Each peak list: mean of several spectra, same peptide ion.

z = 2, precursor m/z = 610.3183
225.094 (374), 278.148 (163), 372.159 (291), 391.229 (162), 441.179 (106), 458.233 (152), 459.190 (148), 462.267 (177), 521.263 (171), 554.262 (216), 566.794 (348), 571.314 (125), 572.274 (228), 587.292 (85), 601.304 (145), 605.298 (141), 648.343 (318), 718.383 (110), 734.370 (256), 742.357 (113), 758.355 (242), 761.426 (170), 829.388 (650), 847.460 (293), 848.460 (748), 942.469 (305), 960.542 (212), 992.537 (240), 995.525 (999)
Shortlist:
1. SHFSIWALMK [confident]
Modified residues: none
Chemical formula: C58H86N14O13S
Calculated monoisotopic mass: 1218.6219 Da
Matched intensity: 77%
Cleavages seen: 8 of 9
Residues the ladder does not order: M9-K10
Marked peaks: 995.525 is y8 | 848.460 is y7 | 829.388 is b7 | 225.094 is b2 | 566.794 is y9^2 | 648.343 is y5 | 942.469 is b8 | 372.159 is b3 | 758.355 is b6 | 572.274 is b5 | 554.262 is b5-H2O | 462.267 is y4 | 761.426 is y6 | 278.148 is y2 | 391.229 is y3 | 458.233 is internal SIWA | 459.190 is b4 | 601.304 is prec-H2O^2 | 441.179 is b4-H2O

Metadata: Sample from Zea mays. Fragmented by CID.